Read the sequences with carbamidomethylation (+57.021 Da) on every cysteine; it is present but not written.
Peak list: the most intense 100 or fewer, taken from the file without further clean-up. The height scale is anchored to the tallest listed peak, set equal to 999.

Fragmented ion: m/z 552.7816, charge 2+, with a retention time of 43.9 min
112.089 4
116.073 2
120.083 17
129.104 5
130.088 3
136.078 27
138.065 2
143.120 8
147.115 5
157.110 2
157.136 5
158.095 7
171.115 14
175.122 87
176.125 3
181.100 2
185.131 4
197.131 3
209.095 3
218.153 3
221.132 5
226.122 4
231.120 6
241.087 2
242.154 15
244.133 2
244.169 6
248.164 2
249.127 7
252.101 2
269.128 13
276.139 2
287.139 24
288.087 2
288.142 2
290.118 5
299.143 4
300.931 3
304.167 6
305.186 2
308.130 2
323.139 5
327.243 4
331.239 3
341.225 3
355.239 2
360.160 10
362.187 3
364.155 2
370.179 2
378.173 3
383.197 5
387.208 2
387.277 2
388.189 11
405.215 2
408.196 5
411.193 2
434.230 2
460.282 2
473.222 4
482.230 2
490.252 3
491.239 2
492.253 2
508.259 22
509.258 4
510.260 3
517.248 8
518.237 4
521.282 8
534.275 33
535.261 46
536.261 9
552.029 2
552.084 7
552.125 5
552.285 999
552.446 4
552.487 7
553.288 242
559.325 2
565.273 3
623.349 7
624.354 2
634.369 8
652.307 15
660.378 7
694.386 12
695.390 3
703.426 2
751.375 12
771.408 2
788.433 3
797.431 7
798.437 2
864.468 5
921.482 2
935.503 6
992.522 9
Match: GSYYILCTK
Estimated confidence: probable
Chemical formula: C50H77N11O15S
Calculated monoisotopic mass: 1103.5321 Da
Precursor mass error: +14.9 ppm
Protein: DUF4318 domain-containing protein (CNY62_05375, A0A1D2LP85)
Organism: Brochothrix thermosphacta
Precursor neutral mass: 1103.549 Da
Stretches of unproven order: G1-Y3
Peaks accounted for:
y1	147.115
y2	248.164
y3	408.196
y4	521.282
y5	634.369
y6	797.431
b3	308.130
y1-H2O	129.104
y1-NH3	130.088
b3-H2O	290.118
imm(Y)	136.078
y6 M+1	798.437
Probably co-isolated: IGALVSMETGK (2+), giving b2 171.115, b3 242.154, y3 305.186, b4 355.239, y4 434.230, y5 565.273, y6 652.307, y7 751.375, y8 864.468, y9 935.503, y10 992.522

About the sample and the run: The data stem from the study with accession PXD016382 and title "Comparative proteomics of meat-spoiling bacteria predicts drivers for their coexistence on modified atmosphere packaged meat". Protein cleavage by trypsin. Fragment spectra were generated by HCD and measured on Q Exactive HF-X.